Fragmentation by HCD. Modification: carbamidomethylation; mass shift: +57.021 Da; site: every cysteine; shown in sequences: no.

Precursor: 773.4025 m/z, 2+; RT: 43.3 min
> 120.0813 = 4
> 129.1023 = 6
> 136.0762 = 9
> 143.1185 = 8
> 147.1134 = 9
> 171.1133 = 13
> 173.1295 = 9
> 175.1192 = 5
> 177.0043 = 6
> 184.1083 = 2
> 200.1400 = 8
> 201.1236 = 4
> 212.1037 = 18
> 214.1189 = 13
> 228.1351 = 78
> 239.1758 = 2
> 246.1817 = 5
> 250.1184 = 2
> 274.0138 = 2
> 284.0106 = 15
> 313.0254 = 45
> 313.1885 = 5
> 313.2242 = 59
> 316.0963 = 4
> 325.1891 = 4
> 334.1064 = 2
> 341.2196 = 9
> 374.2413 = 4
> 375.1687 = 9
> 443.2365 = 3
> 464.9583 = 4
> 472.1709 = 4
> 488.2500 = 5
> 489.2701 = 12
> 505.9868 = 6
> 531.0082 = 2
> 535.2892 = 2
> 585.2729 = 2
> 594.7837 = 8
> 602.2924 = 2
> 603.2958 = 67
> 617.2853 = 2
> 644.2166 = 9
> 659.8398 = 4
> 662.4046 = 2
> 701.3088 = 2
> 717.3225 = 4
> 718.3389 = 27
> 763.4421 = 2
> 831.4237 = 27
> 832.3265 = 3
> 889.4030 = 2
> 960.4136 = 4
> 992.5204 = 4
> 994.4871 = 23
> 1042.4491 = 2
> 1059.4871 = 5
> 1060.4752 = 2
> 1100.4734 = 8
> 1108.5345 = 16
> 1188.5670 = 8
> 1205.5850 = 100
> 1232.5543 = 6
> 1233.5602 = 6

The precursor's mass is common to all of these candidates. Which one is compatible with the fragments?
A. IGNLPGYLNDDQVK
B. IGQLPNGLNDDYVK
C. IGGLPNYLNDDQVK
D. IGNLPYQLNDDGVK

C, sequence IGGLPNYLNDDQVK.

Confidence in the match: 0.99
Peak annotations: [(129.1023, "y1-18"), (136.0762, "Imm-Y"), (143.1185, "a2"), (147.1134, "y1"), (171.1133, "b2"), (184.1083, "internal PN-28"), (200.1400, "a3"), (212.1037, "internal PN"), (228.1351, "b3"), (246.1817, "y2"), (313.2242, "a4"), (325.1891, "internal LPN"), (341.2196, "b4"), (374.2413, "y3"), (375.1687, "internal PNY"), (488.2500, "internal LPNY"), (489.2701, "y4"), (535.2892, "b6-17"), (594.7837, "y10-17^2+"), (602.2924, "internal PNYLN"), (603.2958, "y10^2+"), (659.8398, "y11^2+"), (701.3088, "y6-17"), (717.3225, "internal PNYLND"), (718.3389, "y6"), (831.4237, "y7"), (994.4871, "y8"), (1108.5345, "y9"), (1188.5670, "y10-17"), (1205.5850, "y10")]